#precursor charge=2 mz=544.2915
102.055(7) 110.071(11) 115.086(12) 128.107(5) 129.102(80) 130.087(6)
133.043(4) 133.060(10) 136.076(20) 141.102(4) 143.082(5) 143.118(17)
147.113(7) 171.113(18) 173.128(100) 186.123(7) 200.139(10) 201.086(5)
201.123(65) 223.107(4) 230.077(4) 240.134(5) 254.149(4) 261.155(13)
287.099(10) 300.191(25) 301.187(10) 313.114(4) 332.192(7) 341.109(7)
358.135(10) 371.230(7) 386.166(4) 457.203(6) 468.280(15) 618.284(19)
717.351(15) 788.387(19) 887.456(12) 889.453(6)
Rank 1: SIVAVGNDAKN
Probability: 99%
Modifications: none
Calculated monoisotopic mass: 1086.5669 Da
Bonds covered: 7 of 10
From protein: Cell shape-determining protein MreB (mreB, Q01465)
Protein positions: 43-53
Peaks accounted for:
133.060 y1+
143.118 int. VA-CO
171.113 int. VA
173.128 a2+
200.139 int. AK
201.123 b2+
230.077 int. ND
261.155 y2+
287.099 int. GND
300.191 b3+
332.192 y3+
358.135 int. GNDA
371.230 b4+
386.166 int. VGND
618.284 y6+
717.351 y7+
788.387 y8+
887.456 y9+

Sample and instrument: Sample species: Bacillus subtilis subsp. subtilis str. 168. The sample: strain: 168 trp+; material: cells (intracellular proteins); extract: Lys-C digest; method: Q Exactive, HCD. The method of fragmentation was HCD.